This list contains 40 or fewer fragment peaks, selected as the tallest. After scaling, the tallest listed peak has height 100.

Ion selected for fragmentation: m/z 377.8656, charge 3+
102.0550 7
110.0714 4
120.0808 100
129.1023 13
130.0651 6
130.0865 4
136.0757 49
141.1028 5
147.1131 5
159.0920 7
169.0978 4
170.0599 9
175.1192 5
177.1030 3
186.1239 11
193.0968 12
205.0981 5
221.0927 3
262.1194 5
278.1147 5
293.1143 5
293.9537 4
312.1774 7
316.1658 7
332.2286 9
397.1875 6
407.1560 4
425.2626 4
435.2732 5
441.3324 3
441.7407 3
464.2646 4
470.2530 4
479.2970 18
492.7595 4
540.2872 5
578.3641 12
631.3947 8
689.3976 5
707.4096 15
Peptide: FGGYEVFK[Carbamidomethyl]K
Confidence: 0.90
Modifications: carbamidomethylation on K8
Elemental formula: C55H78N12O14
Error: -0.9 ppm
Backbone bonds with an ion: 8 of 8
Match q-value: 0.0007
Precursor neutral mass: 1130.575 Da
Fragment matches: 147.1131 [y1+]; 332.2286 [y2+]; 479.2970 [y3+]; 578.3641 [y4+]; 707.4096 [y5+]; 492.7595 [y8++]; 205.0981 [b2+]; 262.1194 [b3+]; 129.1023 [y1-H2O+]; 130.0865 [y1-NH3+]; 689.3976 [y5-H2O+]; 177.1030 [a2+]; 193.0968 [GY-CO internal]; 221.0927 [GY internal]; 278.1147 [GGY internal]; 293.1143 [YE internal]; 407.1560 [GGYE internal]; 102.0550 [immonium E]; 120.0808 [immonium F]; 136.0757 [immonium Y]

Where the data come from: Taxon: Saccharomyces cerevisiae. Mitochondria solubilised in digitonin for blue-native PAGE slices, or in Laemmli buffer for SDS-PAGE sections; in-gel tryptic digestion; nano-LC C18 reversed phase; Orbitrap Exploris 480, positive mode, data-dependent HCD MS/MS, label-free. Experimental condition: material: mitochondria. Proteins were cut into peptides with trypsin. Instrument: Orbitrap Exploris 480.